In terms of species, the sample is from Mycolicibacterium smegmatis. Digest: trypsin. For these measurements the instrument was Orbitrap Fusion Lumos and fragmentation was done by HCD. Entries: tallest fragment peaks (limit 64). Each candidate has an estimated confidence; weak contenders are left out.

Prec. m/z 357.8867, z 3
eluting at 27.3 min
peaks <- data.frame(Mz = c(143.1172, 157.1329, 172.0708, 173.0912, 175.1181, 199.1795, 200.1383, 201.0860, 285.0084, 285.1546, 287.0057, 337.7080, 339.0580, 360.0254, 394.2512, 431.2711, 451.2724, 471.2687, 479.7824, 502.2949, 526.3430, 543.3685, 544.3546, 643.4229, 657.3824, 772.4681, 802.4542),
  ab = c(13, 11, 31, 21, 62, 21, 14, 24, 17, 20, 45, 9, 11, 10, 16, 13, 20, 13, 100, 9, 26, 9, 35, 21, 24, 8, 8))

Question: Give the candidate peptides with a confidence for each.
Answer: IGNLMLVRR
Match confidence: near certain
Competing matches: none close

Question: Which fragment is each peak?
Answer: a2 (143.1172), int. GN (172.0708), y1 (175.1181), b3 (285.1546), y5++ (337.7080), y6++ (394.2512), y7++ (451.2724), y8-NH3++ (471.2687), y8++ (479.7824), y4-NH3 (526.3430), y4 (543.3685), y5-NH3 (657.3824)

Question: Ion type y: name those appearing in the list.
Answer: y1, y4, y5, y6, y7 and y8.

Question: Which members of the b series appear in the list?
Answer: b3.